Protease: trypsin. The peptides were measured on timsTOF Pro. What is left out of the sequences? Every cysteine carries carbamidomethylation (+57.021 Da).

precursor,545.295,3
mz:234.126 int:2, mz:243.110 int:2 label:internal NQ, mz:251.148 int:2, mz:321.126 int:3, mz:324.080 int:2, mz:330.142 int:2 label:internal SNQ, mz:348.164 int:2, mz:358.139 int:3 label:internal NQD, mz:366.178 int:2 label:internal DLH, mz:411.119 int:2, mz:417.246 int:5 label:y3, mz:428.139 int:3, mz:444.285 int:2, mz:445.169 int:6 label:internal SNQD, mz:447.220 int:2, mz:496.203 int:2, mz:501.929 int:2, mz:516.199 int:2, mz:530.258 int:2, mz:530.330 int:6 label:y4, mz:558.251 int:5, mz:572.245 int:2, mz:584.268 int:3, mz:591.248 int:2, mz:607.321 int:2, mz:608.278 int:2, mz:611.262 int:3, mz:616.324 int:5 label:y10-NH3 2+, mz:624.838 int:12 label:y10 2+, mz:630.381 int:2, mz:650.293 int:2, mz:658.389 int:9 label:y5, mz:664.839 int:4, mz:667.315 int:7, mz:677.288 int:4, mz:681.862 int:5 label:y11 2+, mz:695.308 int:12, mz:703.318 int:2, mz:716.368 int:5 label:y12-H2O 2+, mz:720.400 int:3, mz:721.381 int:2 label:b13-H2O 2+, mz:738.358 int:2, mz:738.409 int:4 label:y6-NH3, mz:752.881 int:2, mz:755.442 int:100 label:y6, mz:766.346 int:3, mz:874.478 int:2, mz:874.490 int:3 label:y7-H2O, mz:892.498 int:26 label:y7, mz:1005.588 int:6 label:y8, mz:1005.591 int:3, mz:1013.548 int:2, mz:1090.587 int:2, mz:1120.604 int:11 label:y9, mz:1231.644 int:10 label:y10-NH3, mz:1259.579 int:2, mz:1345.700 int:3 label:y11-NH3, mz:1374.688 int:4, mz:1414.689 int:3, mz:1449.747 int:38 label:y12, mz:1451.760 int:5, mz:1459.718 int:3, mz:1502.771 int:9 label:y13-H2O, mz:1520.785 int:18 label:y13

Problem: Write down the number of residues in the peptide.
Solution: 14 residues in total.

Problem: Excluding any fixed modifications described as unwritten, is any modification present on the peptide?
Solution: No, there is none to report.

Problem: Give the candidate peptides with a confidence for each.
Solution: LASNQDLHPQILER
Chance of being right: 99%

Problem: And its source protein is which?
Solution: Inositol-1-monophosphatase (suhB, Q9A3D5), residues 239 to 252.

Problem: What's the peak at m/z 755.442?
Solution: That peak, m/z 755.442, is y6: the last 6 residues (PQILER), charge 1+.

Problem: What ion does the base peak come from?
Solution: The peak at m/z 755.442 is assigned to y6, which represents the last 6 residues (PQILER), charge 1+.

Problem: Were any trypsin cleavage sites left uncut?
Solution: Count: 0.